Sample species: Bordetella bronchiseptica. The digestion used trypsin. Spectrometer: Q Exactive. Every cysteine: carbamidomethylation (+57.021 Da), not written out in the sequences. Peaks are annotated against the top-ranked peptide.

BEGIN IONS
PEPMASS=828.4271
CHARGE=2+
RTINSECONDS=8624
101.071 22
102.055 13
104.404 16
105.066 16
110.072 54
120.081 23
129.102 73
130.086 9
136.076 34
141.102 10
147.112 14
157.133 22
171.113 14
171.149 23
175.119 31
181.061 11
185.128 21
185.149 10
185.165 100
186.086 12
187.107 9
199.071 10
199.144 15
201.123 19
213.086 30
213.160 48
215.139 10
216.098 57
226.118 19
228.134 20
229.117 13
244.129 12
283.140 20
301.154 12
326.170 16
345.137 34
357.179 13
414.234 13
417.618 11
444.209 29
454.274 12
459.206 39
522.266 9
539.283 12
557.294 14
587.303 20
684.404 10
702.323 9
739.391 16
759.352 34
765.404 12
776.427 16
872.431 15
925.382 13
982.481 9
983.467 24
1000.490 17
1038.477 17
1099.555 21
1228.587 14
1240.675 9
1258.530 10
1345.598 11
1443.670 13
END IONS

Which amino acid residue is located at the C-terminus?
Aspartate, D.

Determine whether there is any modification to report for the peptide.
Negative.

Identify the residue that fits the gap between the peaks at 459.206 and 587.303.
The interval measures 128.097 and matches lysine (K), residue mass 128.095.

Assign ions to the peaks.
459.206 y4 | 587.303 y5 +K | 702.323 y6 +D | 759.352 y7 +G | 872.431 y8 +L | 1000.490 y9 +Q | 1099.555 y10 +V | 1228.587 y11 +E | 1443.670 y13 +SQ | 213.160 b2 +LV | 557.294 b5 +SQE | 229.117 y2-H2O | 982.481 y9-H2O | 983.467 y9-NH3 | 539.283 b5-H2O | 185.165 a2 | 326.170 int(PDL) | 345.137 int(SQE) | 414.234 int(LGDK) | 444.209 int(VSQE) | 101.071 imm(Q) | 102.055 imm(E)

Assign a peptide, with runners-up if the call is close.
LVSQEVQLGDKPDLD
Reliability: 99%

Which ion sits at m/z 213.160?
At m/z 213.160: b2, corresponding to the first 2 residues (LV), charge 1+.

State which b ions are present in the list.
b2 and b5.